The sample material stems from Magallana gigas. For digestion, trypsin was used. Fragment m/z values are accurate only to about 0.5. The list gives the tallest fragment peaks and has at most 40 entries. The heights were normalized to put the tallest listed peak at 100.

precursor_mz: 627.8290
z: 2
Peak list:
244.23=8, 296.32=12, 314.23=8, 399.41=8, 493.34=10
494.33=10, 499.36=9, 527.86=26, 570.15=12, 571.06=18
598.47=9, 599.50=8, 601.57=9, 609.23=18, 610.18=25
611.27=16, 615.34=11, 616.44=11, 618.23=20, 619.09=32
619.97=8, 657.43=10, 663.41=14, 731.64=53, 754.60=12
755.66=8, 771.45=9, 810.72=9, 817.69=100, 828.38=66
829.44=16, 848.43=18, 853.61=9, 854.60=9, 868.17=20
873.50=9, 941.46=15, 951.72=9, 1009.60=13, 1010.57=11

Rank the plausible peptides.
1. ISLLGNYMTSR | near certain, 99%

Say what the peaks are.
| m/z | ion |
|---|---|
| 828.38 | y7 |
| 619.09 | prec-H2O^2 |
| 527.86 | y9^2 |
| 829.44 | y7 13C |
| 941.46 | y8 |
| 296.32 | b3-H2O |
| 657.43 | y5 |
| 494.33 | y4 |
| 598.47 | b6 |
| 771.45 | y6 |
| 244.23 | y2-H2O |
| 314.23 | b3 |
| 399.41 | a4 |

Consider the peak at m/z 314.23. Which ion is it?
The annotation at m/z 314.23 is b3, which stands for the first 3 residues (ISL), charge 1+.

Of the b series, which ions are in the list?
b3 and b6.

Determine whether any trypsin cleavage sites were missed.
No.

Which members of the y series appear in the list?
y4, y5, y6, y7, y8 and y9.